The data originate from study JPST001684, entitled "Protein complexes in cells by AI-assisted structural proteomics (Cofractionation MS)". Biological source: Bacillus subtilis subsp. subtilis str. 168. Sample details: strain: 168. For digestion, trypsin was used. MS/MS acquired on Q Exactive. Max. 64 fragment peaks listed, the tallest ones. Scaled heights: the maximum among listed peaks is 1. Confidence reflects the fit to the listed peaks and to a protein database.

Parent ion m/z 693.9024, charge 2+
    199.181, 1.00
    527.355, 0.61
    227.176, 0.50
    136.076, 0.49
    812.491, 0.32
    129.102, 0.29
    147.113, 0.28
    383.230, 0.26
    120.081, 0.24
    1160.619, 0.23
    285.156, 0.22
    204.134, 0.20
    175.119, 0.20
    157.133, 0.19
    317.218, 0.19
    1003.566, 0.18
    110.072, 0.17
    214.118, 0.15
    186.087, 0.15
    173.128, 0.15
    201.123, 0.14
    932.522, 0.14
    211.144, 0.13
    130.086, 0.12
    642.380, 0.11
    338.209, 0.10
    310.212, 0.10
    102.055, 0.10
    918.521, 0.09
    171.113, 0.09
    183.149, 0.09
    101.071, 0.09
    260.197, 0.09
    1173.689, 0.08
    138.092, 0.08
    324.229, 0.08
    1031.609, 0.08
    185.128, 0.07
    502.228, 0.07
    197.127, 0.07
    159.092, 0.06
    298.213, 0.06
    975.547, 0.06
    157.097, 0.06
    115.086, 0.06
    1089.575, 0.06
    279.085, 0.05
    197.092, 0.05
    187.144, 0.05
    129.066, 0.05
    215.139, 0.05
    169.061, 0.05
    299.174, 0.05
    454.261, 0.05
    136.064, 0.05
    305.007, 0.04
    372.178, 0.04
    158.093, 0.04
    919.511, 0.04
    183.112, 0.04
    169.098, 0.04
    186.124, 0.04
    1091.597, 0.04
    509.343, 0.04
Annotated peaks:
147.113 y1 +K
204.134 y2 +G
317.218 y3 +L
527.355 y5 +PL
642.380 y6 +D
812.491 y8 +GL
975.547 y9 +Y
1160.619 y11 +AN
227.176 b2 +II
298.213 b3 +A
129.102 y1-H2O
130.086 y1-NH3
186.124 y2-H2O
199.181 a2
157.133 int. IA-CO
158.093 int. AN-CO
171.113 int. GL
183.149 int. PL-CO
185.128 int. IA
186.087 int. AN
211.144 int. PL
324.229 int. PLL
136.076 immonium Y
Rank 1: IIANYGLDPLLGK
Estimated confidence: almost certain
Molecular formula: C65H107N15O18; Calculated mass: 1385.7919 Da; Precursor error: -1.2 ppm; Intensity explained: 59%; Bond coverage: 9 of 12; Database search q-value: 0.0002; From protein: Uncharacterized protein YqxK (yqxK, P38423); Residues: 249-261; Observed mass: 1385.790 Da; Order not shown by the fragments: G6-L7, P9-L10